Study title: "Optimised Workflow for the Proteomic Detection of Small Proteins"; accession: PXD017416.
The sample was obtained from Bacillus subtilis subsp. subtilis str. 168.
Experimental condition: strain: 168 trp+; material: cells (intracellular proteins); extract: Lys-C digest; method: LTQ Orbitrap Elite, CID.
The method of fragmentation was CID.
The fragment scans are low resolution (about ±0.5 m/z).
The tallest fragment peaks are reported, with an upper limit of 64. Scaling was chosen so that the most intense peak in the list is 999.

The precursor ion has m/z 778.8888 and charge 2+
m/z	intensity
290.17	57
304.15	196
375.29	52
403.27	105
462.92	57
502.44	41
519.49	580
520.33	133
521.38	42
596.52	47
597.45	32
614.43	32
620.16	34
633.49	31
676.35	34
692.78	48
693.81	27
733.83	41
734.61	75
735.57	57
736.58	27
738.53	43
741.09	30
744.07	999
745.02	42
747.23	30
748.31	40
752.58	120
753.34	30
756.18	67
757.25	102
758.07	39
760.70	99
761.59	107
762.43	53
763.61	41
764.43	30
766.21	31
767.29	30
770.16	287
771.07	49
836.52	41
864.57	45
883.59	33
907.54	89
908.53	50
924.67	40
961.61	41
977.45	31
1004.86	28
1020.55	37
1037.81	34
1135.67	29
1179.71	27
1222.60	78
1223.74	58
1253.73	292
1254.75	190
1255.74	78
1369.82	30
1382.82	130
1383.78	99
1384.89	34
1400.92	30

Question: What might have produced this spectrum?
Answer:
  (cam)-LFSDIATRYEER [90%]

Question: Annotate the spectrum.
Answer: y2 at 304.15, y4 at 596.52, y5 at 752.58, y7 at 924.67, y7²⁺ at 462.92, y8 at 1037.81, y8²⁺ at 519.49, b5 at 633.49, b8 at 961.61, b10 at 1253.73, b11 at 1382.82, y6-NH3 at 836.52, y7-NH3 at 907.54, y8-NH3 at 1020.55, y9-NH3 at 1135.67, y10-NH3 at 1222.60, y11-NH3 at 1369.82, b4-H2O at 502.44, a2 at 290.17, parent-H2O²⁺ at 770.16, y7-NH3 M+1 at 908.53, y10-NH3 M+1 at 1223.74, b10 M+1 at 1254.75, b11 M+1 at 1383.78

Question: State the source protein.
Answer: Large ribosomal subunit protein bL17 (rplQ, P20277), residues 83 to 94.

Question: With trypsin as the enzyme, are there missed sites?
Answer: 1 in total, after R8.